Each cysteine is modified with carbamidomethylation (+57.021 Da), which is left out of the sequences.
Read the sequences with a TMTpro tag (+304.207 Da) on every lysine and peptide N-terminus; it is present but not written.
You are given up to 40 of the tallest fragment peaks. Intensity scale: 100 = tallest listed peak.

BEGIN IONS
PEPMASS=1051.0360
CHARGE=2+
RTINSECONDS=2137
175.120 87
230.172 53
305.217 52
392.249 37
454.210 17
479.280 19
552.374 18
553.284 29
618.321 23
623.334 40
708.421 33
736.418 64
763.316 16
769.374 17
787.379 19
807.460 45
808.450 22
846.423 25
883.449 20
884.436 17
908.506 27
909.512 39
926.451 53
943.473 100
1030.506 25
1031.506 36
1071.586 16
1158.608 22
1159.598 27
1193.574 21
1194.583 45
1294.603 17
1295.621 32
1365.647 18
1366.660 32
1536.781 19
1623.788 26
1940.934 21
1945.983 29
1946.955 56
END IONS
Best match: SSSGLATYSPPMGAVSER
Confidence: 99%
Formula: C83[13C]7H146N22[15N]2O31S | Calculated mass: 2100.0482 Da | Intensity explained: 57% | Protein: Neurofibromin (Nf1, Q04690) | Residues: 858-875 | Stretches of unproven order: S3-G4, P11-M12, G13-E17
Labelled peaks:
943.47: y9+
175.12: y1+
736.42: b5+
926.45: y9-NH3+
305.22: whole tag
807.46: b6+
623.33: b4+
392.25: b1+
708.42: a5+
553.28: int PPMGAV
908.51: b7+
1030.51: y10+
846.42: y8+
618.32: y6+
1158.61: b9+
1193.57: y11+
479.28: b2+
1365.65: y13+
1294.60: y12+
1071.59: b8+

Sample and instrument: The material is from Mus musculus. Sample details: material: medial prefrontal cortex. The protease used was trypsin. The instrument was Orbitrap Fusion Lumos.